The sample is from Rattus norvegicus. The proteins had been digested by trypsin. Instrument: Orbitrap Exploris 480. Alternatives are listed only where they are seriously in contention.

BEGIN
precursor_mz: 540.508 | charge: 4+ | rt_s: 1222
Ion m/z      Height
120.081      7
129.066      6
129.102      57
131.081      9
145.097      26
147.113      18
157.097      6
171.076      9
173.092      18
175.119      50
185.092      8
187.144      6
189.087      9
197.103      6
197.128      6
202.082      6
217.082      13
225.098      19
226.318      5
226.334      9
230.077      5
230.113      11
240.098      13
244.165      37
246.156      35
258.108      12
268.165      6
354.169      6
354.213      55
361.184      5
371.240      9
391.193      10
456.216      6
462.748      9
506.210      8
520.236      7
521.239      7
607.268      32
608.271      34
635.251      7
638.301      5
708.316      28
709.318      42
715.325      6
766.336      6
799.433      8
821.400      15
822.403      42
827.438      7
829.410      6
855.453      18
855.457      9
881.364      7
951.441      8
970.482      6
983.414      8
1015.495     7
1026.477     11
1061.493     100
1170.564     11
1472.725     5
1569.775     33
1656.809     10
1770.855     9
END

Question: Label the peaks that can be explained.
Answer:
m/z 147.113: y1 +K
m/z 244.165: y2 +P
m/z 855.457: y8
m/z 970.482: y9 +D
m/z 1170.564: y11 +AE
m/z 1472.725: y14 +SSK
m/z 1569.775: y15 +P
m/z 1656.809: y16 +S
m/z 1770.855: y17 +N
m/z 173.092: b2 +AT
m/z 129.102: y1-18
m/z 145.097: a2

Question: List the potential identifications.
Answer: ATTDNSPSSKAEDGPAKEEPK
Posterior probability: 99%

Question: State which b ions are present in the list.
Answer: b2.

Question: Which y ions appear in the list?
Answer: y1, y2, y8, y9, y11, y14, y15, y16 and y17.